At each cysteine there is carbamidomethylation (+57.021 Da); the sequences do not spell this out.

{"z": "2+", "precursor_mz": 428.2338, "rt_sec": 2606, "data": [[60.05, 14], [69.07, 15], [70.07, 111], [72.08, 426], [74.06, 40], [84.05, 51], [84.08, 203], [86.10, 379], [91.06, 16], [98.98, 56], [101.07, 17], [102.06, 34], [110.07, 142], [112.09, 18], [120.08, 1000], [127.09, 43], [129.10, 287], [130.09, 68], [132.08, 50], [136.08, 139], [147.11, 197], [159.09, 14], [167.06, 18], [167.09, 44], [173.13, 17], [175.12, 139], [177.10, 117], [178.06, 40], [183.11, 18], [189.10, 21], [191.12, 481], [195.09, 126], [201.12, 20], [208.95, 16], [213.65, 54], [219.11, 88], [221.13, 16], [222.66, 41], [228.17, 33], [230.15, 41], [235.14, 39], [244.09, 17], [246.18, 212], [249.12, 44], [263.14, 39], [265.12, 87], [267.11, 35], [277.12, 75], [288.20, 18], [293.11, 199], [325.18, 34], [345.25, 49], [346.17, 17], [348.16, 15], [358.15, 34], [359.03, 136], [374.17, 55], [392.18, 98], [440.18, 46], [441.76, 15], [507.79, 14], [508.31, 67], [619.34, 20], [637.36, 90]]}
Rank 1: AFEYVVK, near certain, 99%
Modifications: none; Share of listed intensity explained: 68%; Backbone bonds with an ion: 5 of 6; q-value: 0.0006; Observed mass: 854.453 Da; Residues the ladder does not order: A1-F2
Annotated peaks: 72.08 = immonium V, 84.05 = immonium E-H2O, 84.08 = immonium K-NH3, 102.06 = immonium E, 120.08 = immonium F, 129.10 = y1-H2O, 130.09 = y1-NH3, 136.08 = immonium Y, 147.11 = y1, 191.12 = a2, 219.11 = b2, 228.17 = y2-H2O, 235.14 = int. YV-CO, 246.18 = y2, 249.12 = int. FE-CO, 263.14 = int. YV, 265.12 = int. EY-CO, 277.12 = int. FE, 293.11 = int. EY, 345.25 = y3, 348.16 = b3, 374.17 = int. EYV-H2O, 392.18 = int. EYV, 440.18 = int. FEY, 508.31 = y4, 619.34 = y5-H2O, 637.36 = y5

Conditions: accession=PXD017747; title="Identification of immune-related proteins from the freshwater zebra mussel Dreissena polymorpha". Species: Dreissena polymorpha. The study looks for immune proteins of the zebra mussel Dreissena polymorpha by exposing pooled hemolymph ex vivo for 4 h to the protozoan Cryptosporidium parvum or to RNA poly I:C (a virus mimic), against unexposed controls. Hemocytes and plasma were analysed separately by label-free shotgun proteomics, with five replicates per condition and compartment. Digestion: trypsin. The data come from Q Exactive HF.